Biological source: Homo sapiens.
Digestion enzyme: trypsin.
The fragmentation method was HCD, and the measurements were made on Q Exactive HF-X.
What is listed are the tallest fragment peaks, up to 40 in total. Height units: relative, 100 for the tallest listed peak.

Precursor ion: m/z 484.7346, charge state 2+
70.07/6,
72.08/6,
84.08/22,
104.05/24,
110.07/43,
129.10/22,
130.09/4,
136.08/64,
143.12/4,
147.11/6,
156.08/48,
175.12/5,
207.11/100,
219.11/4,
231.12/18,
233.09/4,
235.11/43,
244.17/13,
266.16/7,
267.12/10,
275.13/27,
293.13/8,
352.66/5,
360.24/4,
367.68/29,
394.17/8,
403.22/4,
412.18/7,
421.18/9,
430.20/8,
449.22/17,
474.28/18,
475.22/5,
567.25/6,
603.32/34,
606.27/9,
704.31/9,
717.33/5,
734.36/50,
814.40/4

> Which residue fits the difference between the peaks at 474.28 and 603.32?
The residue mass of glutamate (E) is 129.04, which matches the gap of 129.04.

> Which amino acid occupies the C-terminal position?
Lysine, i.e. K.

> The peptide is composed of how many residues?
Peptide length = 8 residues.

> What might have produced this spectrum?
AYMENGRK
Confidence: 99%
Alternative assignments: none in contention

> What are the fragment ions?
K-NH3 immonium: 84.08
M immonium: 104.05
y1-H2O: 129.10
y1-NH3: 130.09
Y immonium: 136.08
y1: 147.11
a2: 207.11
b2: 235.11
y3: 360.24
y6++: 367.68
y7++: 449.22
y4: 474.28
y5: 603.32
y6-NH3: 717.33
y6: 734.36